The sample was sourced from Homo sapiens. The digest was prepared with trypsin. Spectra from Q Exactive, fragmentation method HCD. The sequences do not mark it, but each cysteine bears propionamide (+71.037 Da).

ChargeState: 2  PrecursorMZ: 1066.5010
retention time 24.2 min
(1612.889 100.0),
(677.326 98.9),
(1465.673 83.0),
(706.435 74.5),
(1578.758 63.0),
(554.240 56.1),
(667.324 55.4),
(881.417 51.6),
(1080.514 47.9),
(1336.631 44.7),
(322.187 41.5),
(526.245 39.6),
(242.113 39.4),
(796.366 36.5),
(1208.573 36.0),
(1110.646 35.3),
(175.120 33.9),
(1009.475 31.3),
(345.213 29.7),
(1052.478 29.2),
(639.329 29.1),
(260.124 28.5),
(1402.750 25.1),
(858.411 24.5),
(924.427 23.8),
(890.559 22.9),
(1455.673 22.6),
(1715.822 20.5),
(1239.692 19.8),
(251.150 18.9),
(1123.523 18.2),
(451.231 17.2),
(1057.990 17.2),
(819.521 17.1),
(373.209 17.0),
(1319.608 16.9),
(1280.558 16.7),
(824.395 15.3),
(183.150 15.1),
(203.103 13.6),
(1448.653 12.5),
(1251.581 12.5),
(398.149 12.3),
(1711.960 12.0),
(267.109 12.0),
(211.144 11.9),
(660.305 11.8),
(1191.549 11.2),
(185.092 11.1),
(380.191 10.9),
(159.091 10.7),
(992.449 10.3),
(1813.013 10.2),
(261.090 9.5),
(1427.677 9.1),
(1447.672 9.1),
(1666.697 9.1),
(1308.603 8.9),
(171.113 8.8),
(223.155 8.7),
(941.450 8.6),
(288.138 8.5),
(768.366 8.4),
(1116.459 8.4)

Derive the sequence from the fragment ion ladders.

With a charge of 2+, the precursor at m/z 1066.5010 amounts to 2130.987 Da as a neutral molecule.

y series from the C-terminal end, starting value H2O + H+ (19.018):
y1 175.120: +156.102 = R
y2 322.187: +147.067 = F
y3 451.231: +129.044 = E
y5 677.326: +226.095 = a gap that could be E + P
y6 824.395: +147.069 = F
y7 881.417: +57.022 = G
y8 1009.475: +128.058 = Q
y9 1080.514: +71.039 = A
y10 1208.573: +128.059 = Q
y11 1336.631: +128.058 = Q
y12 1465.673: +129.042 = E
y13 1578.758: +113.085 = L/I
y14 1715.822: +137.064 = H
Taking the last y ion from MH+ leaves 416.17 = an unread stretch

Start at 1.007 (a proton) and follow the b series from the N-terminus:
b? 288.138: +287.131 = a gap that could be C(+71.04) + L/I, or M + R, or T + W
b? 554.240: +266.102 = a gap that could be E + H
b? 667.324: +113.084 = L/I
b? 796.366: +129.042 = E
b? 924.427: +128.061 = Q
b? 1052.478: +128.051 = Q
b? 1123.523: +71.045 = A
b? 1251.581: +128.058 = Q
b? 1308.603: +57.022 = G
b? 1455.673: +147.070 = F

Given the precursor mass, the b ion at 288.138 and the y ion at 1715.822 break bonds that are 129.04 apart: E

So far the sequence reads [gap 287.131]EHLEQQAQGF[gap 226.095]EFR, with masses in place of the unread parts. Each L may be isoleucine.

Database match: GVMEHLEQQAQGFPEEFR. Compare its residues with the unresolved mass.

The gap of 287.131 is GVM, calculated 287.130.
The gap of 226.095 is PE, calculated 226.095.
Whole peptide: calculated 2130.979 Da, measured 2130.987.

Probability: 0.99
Peak annotations:
175.120  y1
223.155  internal HL-CO
251.150  internal HL
261.090  internal ME
267.109  internal EH
288.138  b3
322.187  y2
380.191  internal EHL
398.149  internal MEH
451.231  y3
526.245  a5
554.240  b5
639.329  a6
660.305  y5-NH3
667.324  b6
677.326  y5
796.366  b7
824.395  y6
858.411  y14++
881.417  y7
924.427  b8
992.449  y8-NH3
1009.475  y8
1052.478  b9
1057.990  precursor-NH3++
1080.514  y9
1123.523  b10
1191.549  y10-NH3
1208.573  y10
1251.581  b11
1308.603  b12
1319.608  y11-NH3
1336.631  y11
1427.677  a13
1447.672  y12-H2O
1448.653  y12-NH3
1455.673  b13
1465.673  y12
1578.758  y13
1715.822  y14
Further peaks fit a co-eluting peptide: TTGIVM[+15.9949]DSGDGVTHTVPIYEGYALPHAILR, 3+, precursor 1067.21. Ions: b2 203.103, b3 260.124, b4 373.209, y6 706.435, y7 819.521, y8 890.559, y10 1110.646, y11 1239.692, y12 1402.750, y14 1612.889, y15 1711.960, y16 1813.013